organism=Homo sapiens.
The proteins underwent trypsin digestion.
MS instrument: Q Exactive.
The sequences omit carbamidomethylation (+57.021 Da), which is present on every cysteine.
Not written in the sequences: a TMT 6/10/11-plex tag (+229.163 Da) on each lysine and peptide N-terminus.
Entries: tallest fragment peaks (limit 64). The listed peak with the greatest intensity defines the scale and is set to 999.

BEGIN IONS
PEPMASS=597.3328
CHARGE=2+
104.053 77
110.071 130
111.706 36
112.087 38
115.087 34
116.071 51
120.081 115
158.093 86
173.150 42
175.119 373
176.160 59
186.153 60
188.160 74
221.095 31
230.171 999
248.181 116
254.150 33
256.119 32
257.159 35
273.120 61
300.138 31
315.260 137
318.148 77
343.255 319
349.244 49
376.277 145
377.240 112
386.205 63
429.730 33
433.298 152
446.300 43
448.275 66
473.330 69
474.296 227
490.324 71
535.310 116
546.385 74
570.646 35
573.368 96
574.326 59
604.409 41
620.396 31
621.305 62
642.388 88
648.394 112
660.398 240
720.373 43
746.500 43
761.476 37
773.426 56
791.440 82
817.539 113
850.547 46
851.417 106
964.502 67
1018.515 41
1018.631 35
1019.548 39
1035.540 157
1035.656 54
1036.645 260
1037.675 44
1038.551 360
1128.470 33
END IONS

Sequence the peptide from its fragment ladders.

The neutral mass is 1192.651 Da for the 2+ precursor at m/z 597.3328.

We read the y series from the C-terminus, starting from water plus a proton (19.018):
y1 175.119: +156.101 = R
y 621.305: +446.186 = an unassigned stretch
y 720.373: +99.068 = V
y 851.417: +131.044 = M
Final y -> MH+: 342.24 = L/I with the terminal +229.16

Take a proton (1.007) as the start and read the b series from the N-terminus:
b1 343.255: +342.248 = L/I with the terminal +229.16
b2 474.296: +131.041 = M
b3 573.368: +99.072 = V
b4 660.398: +87.030 = S
b5 791.440: +131.042 = M
b7 1019.548: +228.108 = tentatively D + L/I, or E + V, or M + P, order unknown
Between the last b ion and the whole peptide (MH+ - H2O): 156.10 = R

These steps get as far as LMVSM[228.108 Da]R, leaving the gaps open. L = Leu or Ile.

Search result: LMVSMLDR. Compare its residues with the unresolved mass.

The gap of 228.108 is LD, calculated 228.111.
Whole peptide: calculated 1192.651 Da, measured 1192.651.

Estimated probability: 99%
Assignments: M immonium at 104.053; R-NH3 immonium at 112.087; y1-NH3 at 158.093; y1 at 175.119; tag ion at 230.171; y2-NH3 at 273.120; MVS-H2O internal at 300.138; a1 at 315.260; MVS internal at 318.148; b1 at 343.255; y3-NH3 at 386.205; a2 at 446.300; b2 at 474.296; b3 at 573.368; y5 at 621.305; b4-H2O at 642.388; b4 at 660.398; y6 at 720.373; b5-H2O at 773.426; b5 at 791.440; y7 at 851.417; b7 at 1019.548